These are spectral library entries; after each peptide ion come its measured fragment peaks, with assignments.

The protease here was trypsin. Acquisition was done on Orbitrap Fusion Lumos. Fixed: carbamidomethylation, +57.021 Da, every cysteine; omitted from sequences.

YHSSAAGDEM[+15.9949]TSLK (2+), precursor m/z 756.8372
Peak: 129.102, Intensity: 22 <y1-H2O>
Peak: 130.087, Intensity: 8 <y1-NH3>
Peak: 136.076, Intensity: 6 <imm(Y)>
Peak: 137.531, Intensity: 5
Peak: 147.113, Intensity: 13 <y1>
Peak: 166.061, Intensity: 17
Peak: 197.068, Intensity: 5
Peak: 198.494, Intensity: 6
Peak: 225.098, Intensity: 9 <int. HS>
Peak: 225.545, Intensity: 6
Peak: 228.113, Intensity: 12
Peak: 252.064, Intensity: 8
Peak: 260.197, Intensity: 6 <y2>
Peak: 273.135, Intensity: 19 <a2>
Peak: 284.103, Intensity: 27
Peak: 301.130, Intensity: 100 <b2>
Peak: 388.164, Intensity: 16 <b3>
Peak: 448.278, Intensity: 10 <y4>
Peak: 579.323, Intensity: 8
Peak: 666.298, Intensity: 16 <y13-H2O^2>
Peak: 675.296, Intensity: 13
Peak: 720.375, Intensity: 8
Peak: 724.372, Intensity: 7
Peak: 747.825, Intensity: 7 <precursor-H2O^2>
Peak: 792.437, Intensity: 10
Peak: 857.161, Intensity: 9
Peak: 934.369, Intensity: 16
Peak: 967.441, Intensity: 10 <y9>
Peak: 1038.471, Intensity: 9 <y10>
Peak: 1125.515, Intensity: 21 <y11>
Peak: 1212.541, Intensity: 65 <y12>
Probability: 99%

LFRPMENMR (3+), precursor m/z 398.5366
Peak: 110.071, Intensity: 30
Peak: 112.087, Intensity: 10 <imm(R-NH3)>
Peak: 115.086, Intensity: 9
Peak: 120.081, Intensity: 90 <imm(F)>
Peak: 129.102, Intensity: 49
Peak: 130.086, Intensity: 21
Peak: 136.075, Intensity: 44
Peak: 143.118, Intensity: 9
Peak: 147.113, Intensity: 31
Peak: 157.133, Intensity: 10
Peak: 158.092, Intensity: 14 <y1-NH3>
Peak: 175.119, Intensity: 56 <y1>
Peak: 183.113, Intensity: 9
Peak: 223.107, Intensity: 8
Peak: 233.165, Intensity: 8 <a2>
Peak: 249.096, Intensity: 9
Peak: 260.197, Intensity: 8
Peak: 285.181, Intensity: 11
Peak: 287.150, Intensity: 49
Peak: 299.139, Intensity: 32
Peak: 304.176, Intensity: 19 <int. FR>
Peak: 306.159, Intensity: 8 <y2>
Peak: 389.173, Intensity: 15 <y6^2>
Peak: 389.750, Intensity: 11
Peak: 420.202, Intensity: 18 <y3>
Peak: 456.289, Intensity: 11
Peak: 458.710, Intensity: 12 <y7-NH3^2>
Peak: 467.223, Intensity: 24 <y7^2>
Peak: 498.266, Intensity: 9
Peak: 532.246, Intensity: 8 <y8-NH3^2>
Peak: 540.757, Intensity: 100 <y8^2>
Peak: 549.245, Intensity: 15 <y4>
Peak: 571.390, Intensity: 9
Peak: 633.321, Intensity: 9
Peak: 680.284, Intensity: 12 <y5>
Peak: 682.332, Intensity: 25
Peak: 760.316, Intensity: 9 <y6-NH3>
Peak: 775.355, Intensity: 11
Peak: 777.336, Intensity: 78 <y6>
Peak: 878.399, Intensity: 9
Probability: 99%

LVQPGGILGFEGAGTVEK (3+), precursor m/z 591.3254
Peak: 147.112, Intensity: 27 <y1>
Peak: 159.091, Intensity: 21
Peak: 175.119, Intensity: 20
Peak: 177.102, Intensity: 24 <int. GF-CO>
Peak: 185.164, Intensity: 32 <a2>
Peak: 201.122, Intensity: 12 <int. TV>
Peak: 205.097, Intensity: 13 <int. GF>
Peak: 212.102, Intensity: 19 <int. PGG>
Peak: 213.159, Intensity: 21 <b2>
Peak: 245.076, Intensity: 13
Peak: 249.160, Intensity: 38
Peak: 258.145, Intensity: 20 <y2-H2O>
Peak: 276.156, Intensity: 24 <y2>
Peak: 297.192, Intensity: 28
Peak: 313.187, Intensity: 19
Peak: 325.187, Intensity: 35 <int. VQP>
Peak: 341.219, Intensity: 19 <b3>
Peak: 375.224, Intensity: 19 <y3>
Peak: 408.224, Intensity: 15
Peak: 436.219, Intensity: 18
Peak: 438.271, Intensity: 22 <b4>
Peak: 479.265, Intensity: 13
Peak: 495.294, Intensity: 15 <b5>
Peak: 533.293, Intensity: 33 <y5>
Peak: 552.315, Intensity: 15 <b6>
Peak: 604.330, Intensity: 14 <y6>
Peak: 661.352, Intensity: 100 <y7>
Peak: 665.397, Intensity: 34 <b7>
Peak: 762.412, Intensity: 14
Peak: 772.387, Intensity: 20 <y8-H2O>
Peak: 790.397, Intensity: 55 <y8>
Peak: 835.503, Intensity: 21 <b9>
Peak: 904.503, Intensity: 17
Peak: 905.501, Intensity: 36
Peak: 937.465, Intensity: 19 <y9>
Peak: 941.407, Intensity: 14
Peak: 956.519, Intensity: 31
Peak: 957.525, Intensity: 43
Peak: 994.487, Intensity: 47 <y10>
Peak: 1107.569, Intensity: 13 <y11>
Probability: 99%

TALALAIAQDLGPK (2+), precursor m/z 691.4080
Peak: 120.081, Intensity: 63
Peak: 129.102, Intensity: 45 <y1-H2O>
Peak: 130.065, Intensity: 13
Peak: 130.086, Intensity: 16 <y1-NH3>
Peak: 136.075, Intensity: 46
Peak: 145.097, Intensity: 22 <a2>
Peak: 147.113, Intensity: 25 <y1>
Peak: 155.081, Intensity: 12 <b2-H2O>
Peak: 157.133, Intensity: 17 <int. AL-CO>
Peak: 159.092, Intensity: 35
Peak: 170.060, Intensity: 13
Peak: 173.092, Intensity: 56 <b2>
Peak: 173.128, Intensity: 10
Peak: 175.119, Intensity: 26
Peak: 185.128, Intensity: 23 <int. AL>
Peak: 187.144, Intensity: 10
Peak: 201.123, Intensity: 11
Peak: 219.149, Intensity: 10
Peak: 241.154, Intensity: 10
Peak: 244.166, Intensity: 15 <y2>
Peak: 256.093, Intensity: 14
Peak: 256.166, Intensity: 14 <int. ALA>
Peak: 268.166, Intensity: 15 <b3-H2O>
Peak: 284.103, Intensity: 13
Peak: 286.177, Intensity: 50 <b3>
Peak: 301.188, Intensity: 31 <y3>
Peak: 339.203, Intensity: 19 <b4-H2O>
Peak: 357.214, Intensity: 33 <b4>
Peak: 414.272, Intensity: 28 <y4>
Peak: 523.326, Intensity: 13 <b6-H2O>
Peak: 529.302, Intensity: 15 <y5>
Peak: 541.335, Intensity: 16 <b6>
Peak: 657.355, Intensity: 20 <y6>
Peak: 728.396, Intensity: 75 <y7>
Peak: 841.479, Intensity: 79 <y8>
Peak: 912.517, Intensity: 100 <y9>
Peak: 933.457, Intensity: 13
Peak: 994.537, Intensity: 20
Peak: 1025.600, Intensity: 62 <y10>
Peak: 1096.638, Intensity: 42 <y11>
Probability: 99%

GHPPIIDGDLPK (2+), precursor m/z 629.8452
Peak: 120.081, Intensity: 17
Peak: 129.102, Intensity: 54 <y1-H2O>
Peak: 130.086, Intensity: 17 <y1-NH3>
Peak: 136.076, Intensity: 69
Peak: 147.113, Intensity: 36 <y1>
Peak: 158.093, Intensity: 30
Peak: 167.093, Intensity: 24 <a2>
Peak: 173.128, Intensity: 12
Peak: 175.119, Intensity: 22
Peak: 178.061, Intensity: 26
Peak: 183.149, Intensity: 10
Peak: 186.088, Intensity: 23
Peak: 195.088, Intensity: 83 <b2>
Peak: 199.181, Intensity: 33 <int. II-CO>
Peak: 201.124, Intensity: 16
Peak: 209.104, Intensity: 11
Peak: 227.176, Intensity: 14 <int. II>
Peak: 244.166, Intensity: 41 <y2>
Peak: 349.152, Intensity: 34
Peak: 357.250, Intensity: 11 <y3>
Peak: 484.277, Intensity: 20 <y9^2>
Peak: 529.299, Intensity: 13 <y5>
Peak: 532.804, Intensity: 100 <y10^2>
Peak: 536.308, Intensity: 14 <int. PPIID>
Peak: 611.306, Intensity: 11 <int. PIIDGD>
Peak: 708.355, Intensity: 41
Peak: 757.405, Intensity: 16 <y7>
Peak: 793.365, Intensity: 12
Peak: 811.374, Intensity: 29
Peak: 821.440, Intensity: 27
Peak: 846.439, Intensity: 15
Peak: 892.426, Intensity: 13
Peak: 900.358, Intensity: 18
Peak: 910.442, Intensity: 19
Peak: 916.453, Intensity: 12
Peak: 945.504, Intensity: 13
Peak: 967.543, Intensity: 35 <y9>
Peak: 1031.413, Intensity: 24
Peak: 1032.403, Intensity: 11
Peak: 1064.596, Intensity: 76 <y10>
Probability: 99%